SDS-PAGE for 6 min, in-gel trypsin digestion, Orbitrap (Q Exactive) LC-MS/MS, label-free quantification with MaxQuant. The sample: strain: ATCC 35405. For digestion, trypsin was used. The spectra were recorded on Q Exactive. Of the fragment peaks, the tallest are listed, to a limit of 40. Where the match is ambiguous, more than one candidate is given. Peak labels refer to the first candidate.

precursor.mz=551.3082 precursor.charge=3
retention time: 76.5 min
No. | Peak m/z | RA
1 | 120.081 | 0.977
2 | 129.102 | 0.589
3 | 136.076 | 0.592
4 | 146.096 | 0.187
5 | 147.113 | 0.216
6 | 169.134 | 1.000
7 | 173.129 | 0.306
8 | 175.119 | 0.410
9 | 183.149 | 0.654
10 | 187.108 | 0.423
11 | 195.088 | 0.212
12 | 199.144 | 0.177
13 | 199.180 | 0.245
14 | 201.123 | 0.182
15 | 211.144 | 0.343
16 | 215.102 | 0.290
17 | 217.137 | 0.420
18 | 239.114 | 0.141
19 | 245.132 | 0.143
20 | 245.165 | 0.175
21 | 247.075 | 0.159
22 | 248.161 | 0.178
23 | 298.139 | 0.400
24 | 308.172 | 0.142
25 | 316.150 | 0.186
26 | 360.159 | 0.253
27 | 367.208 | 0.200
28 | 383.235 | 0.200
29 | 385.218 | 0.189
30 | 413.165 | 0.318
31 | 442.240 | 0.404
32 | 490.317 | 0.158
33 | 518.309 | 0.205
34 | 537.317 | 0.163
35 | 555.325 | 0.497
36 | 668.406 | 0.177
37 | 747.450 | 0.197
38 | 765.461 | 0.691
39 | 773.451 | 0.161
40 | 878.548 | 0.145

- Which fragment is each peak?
  y1 at 147.11 | y2 at 248.16 | y3 at 385.22 | y4 at 442.24 | y5 at 555.33 | y6 at 668.41 | y7 at 765.46 | y7(2+) at 383.24 | y8 at 878.55 | b2 at 245.13 | b3 at 360.16 | y1-H2O at 129.10 | y3-H2O at 367.21 | y5-H2O at 537.32 | y7-H2O at 747.45 | a2 at 217.14 | internal VDT-H2O at 298.14 | internal IGH at 308.17 | internal VDT at 316.15 | internal PIIGH at 518.31

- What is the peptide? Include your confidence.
  LMDVDTVLPIIGHTK, confident

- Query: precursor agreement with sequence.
  The mass error is +0.8 ppm, as the calculated m/z is 551.3078.

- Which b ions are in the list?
  b2 and b3.